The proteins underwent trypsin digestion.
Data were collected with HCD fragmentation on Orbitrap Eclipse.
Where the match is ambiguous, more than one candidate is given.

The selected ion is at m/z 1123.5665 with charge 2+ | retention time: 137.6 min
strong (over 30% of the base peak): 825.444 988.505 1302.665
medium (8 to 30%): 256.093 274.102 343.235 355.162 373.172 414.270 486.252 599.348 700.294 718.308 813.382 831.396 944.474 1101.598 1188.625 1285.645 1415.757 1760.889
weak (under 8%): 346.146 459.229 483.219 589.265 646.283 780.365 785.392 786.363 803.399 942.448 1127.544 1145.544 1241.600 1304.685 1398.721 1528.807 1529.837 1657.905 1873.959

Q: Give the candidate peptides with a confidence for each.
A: DGTVLCELINSLYPEGQAPVK - almost certain, 99%

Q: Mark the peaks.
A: 825.444 y8+, 1302.665 y12+, 988.505 y9+, 1415.757 y13+, 831.396 b8+, 343.235 y3+, 718.308 b7+, 700.294 b7-H2O+, 1188.625 y11+, 599.348 y6+, 274.102 b3+, 1101.598 y10+, 355.162 b4-H2O+, 813.382 b8-H2O+, 373.172 b4+, 414.270 y4+, 1760.889 y16+, 1285.645 y12-NH3+, 256.093 b3-H2O+, 944.474 b9+, 486.252 b5+, 1528.807 y14+, 483.219 internal PEGQA, 459.229 internal LCEL, 1657.905 y15+, 1145.544 b11+, 1127.544 b11-H2O+, 1873.959 y17+, 1398.721 y13-NH3+, 589.265 b6+, 803.399 a8+, 1241.600 b12-NH3+

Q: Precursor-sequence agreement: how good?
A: We calculate m/z 1123.5723, so the error is -5.2 ppm.